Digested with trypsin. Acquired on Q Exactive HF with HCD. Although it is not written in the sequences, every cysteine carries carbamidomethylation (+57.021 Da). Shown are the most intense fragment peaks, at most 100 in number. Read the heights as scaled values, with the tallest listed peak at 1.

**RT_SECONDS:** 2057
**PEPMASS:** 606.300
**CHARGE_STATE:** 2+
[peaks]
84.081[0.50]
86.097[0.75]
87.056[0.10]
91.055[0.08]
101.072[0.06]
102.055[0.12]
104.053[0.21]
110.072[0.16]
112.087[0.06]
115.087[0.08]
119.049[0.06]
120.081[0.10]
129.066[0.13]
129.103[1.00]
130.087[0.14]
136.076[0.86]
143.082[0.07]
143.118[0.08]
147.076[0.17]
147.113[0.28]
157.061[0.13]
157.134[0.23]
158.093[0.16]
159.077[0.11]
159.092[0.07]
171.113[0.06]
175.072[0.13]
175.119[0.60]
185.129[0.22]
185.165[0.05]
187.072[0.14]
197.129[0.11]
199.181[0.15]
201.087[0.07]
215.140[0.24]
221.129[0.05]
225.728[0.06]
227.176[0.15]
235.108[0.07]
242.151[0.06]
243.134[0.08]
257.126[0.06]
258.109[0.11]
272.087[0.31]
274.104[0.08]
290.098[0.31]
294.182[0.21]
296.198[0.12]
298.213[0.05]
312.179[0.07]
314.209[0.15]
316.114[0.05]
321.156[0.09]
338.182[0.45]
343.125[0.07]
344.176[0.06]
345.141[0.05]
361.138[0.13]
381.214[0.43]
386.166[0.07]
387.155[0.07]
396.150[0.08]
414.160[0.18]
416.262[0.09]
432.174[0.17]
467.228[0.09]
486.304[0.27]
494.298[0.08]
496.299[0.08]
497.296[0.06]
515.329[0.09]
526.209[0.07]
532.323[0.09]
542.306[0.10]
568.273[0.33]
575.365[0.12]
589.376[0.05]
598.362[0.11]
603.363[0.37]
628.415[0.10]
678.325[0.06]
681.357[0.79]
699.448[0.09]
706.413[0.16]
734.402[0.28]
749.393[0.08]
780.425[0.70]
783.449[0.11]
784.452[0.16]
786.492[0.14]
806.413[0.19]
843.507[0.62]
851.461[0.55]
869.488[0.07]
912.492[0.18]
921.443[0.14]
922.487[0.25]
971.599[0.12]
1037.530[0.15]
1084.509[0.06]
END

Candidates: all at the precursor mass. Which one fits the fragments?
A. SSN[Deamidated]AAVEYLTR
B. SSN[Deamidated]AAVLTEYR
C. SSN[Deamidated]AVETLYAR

B = SSN[Deamidated]AAVLTEYR. Matched b and y ion counts: 10 for A, 12 for B and 8 for C.

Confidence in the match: very high, 99%
Assignments:
86.097  imm. L/I
102.055  imm. E
112.087  imm. R-NH3
115.087  AA-CO internal
136.076  imm. Y
143.082  AA internal
143.118  AV-CO internal
147.076  a2
157.061  b2-H2O
158.093  y1-NH3
159.077  N[Deamidated]A-CO internal
171.113  AV internal
175.072  b2
175.119  y1
187.072  N[Deamidated]A internal
197.129  LT-H2O internal
215.140  LT internal
242.151  AAV internal
258.109  N[Deamidated]AA internal
272.087  b3-H2O
274.104  SN[Deamidated]A internal
290.098  b3
296.198  VLT-H2O internal
314.209  VLT internal
321.156  y2-NH3
338.182  y2
343.125  b4-H2O
345.141  SN[Deamidated]AA internal
361.138  b4
414.160  b5-H2O
432.174  b5
467.228  y3
568.273  y4
681.357  y5
780.425  y6
851.461  y7
1037.530  y9